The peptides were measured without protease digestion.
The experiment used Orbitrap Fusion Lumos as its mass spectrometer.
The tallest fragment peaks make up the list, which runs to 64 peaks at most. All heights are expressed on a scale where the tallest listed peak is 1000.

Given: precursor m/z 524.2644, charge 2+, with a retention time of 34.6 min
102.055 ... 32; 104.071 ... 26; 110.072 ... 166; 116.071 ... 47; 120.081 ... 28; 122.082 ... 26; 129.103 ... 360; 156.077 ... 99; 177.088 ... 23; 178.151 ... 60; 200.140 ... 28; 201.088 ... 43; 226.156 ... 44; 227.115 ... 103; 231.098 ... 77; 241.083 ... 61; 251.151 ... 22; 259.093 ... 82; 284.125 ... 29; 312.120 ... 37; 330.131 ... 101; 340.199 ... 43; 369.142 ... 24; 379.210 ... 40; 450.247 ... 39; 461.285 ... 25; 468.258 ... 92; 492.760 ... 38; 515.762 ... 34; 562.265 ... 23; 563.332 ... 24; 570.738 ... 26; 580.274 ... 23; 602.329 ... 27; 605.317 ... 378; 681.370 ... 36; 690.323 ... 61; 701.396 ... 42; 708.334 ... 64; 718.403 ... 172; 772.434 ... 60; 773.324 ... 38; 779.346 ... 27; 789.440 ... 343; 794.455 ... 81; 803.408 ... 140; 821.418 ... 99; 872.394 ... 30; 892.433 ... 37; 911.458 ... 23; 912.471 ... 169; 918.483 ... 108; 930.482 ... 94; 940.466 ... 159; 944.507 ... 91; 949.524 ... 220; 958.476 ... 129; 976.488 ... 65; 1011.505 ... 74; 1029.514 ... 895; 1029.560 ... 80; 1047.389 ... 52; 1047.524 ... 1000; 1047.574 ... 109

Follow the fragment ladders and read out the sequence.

With a charge of 2+, the precursor at m/z 524.2644 amounts to 1046.514 Da as a neutral molecule.

Reading the y ions from the C-terminus, with water plus a proton (19.018) as the start:
y2 227.115: +208.097 = a gap that could be A + H
y3 340.199: +113.084 = L/I
y4 468.258: +128.059 = Q
y5 605.317: +137.059 = H
y6 718.403: +113.086 = L/I
y7 789.440: +71.037 = A
y8 918.483: +129.043 = E
Last y ion to whole peptide (MH+): 129.04 = E

b series (read from the N-terminus; start 1.007, a proton):
b2 259.093: +258.086 = a gap consistent with E + E
b3 330.131: +71.038 = A
b5 580.274: +250.143 = a gap that could be H + L/I
b6 708.334: +128.060 = Q
b7 821.418: +113.084 = L/I
b8 958.476: +137.058 = H
From: last b ion; to: whole peptide (MH+ - H2O); difference: 71.03 = A

The peptide comes out as EEALHQLHA, calculated mass 1046.515 Da. The ladders do not distinguish L from I.

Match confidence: 0.99
Fragment assignments: [(102.055, "a1"), (110.072, "imm(H)"), (227.115, "y2"), (231.098, "a2"), (241.083, "b2-H2O"), (259.093, "b2"), (312.120, "b3-H2O"), (330.131, "b3"), (340.199, "y3"), (379.210, "LHQ internal"), (450.247, "y4-H2O"), (468.258, "y4"), (562.265, "b5-H2O"), (580.274, "b5"), (605.317, "y5"), (690.323, "b6-H2O"), (708.334, "b6"), (718.403, "y6"), (789.440, "y7"), (803.408, "b7-H2O"), (821.418, "b7"), (918.483, "y8"), (930.482, "a8"), (940.466, "b8-H2O"), (958.476, "b8"), (1047.524, "precursor")]